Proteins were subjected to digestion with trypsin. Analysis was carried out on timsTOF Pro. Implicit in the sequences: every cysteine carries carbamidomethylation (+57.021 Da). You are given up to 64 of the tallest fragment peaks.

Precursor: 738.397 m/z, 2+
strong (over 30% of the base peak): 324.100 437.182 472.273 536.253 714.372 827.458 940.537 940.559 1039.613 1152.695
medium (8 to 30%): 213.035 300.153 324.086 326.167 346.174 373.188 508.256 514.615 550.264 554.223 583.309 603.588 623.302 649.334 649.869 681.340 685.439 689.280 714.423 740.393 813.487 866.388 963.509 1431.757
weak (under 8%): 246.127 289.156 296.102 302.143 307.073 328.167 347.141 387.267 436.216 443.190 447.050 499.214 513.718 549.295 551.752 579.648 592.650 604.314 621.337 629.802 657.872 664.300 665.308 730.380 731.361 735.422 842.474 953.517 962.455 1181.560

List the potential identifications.
YCLVILNQPLDK
Probability correct: 99%

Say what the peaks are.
{"y4": 472.273, "y6": 714.372, "y7": 827.458, "y8": 940.537, "y9": 1039.613, "y10": 1152.695, "b2": 324.100, "b3": 437.182, "b4": 536.253, "b5": 649.334, "y5-NH3": 583.309, "a2": 296.102, "a4": 508.256, "a5": 621.337, "internal-PLD": 326.167, "internal-CLV": 373.188}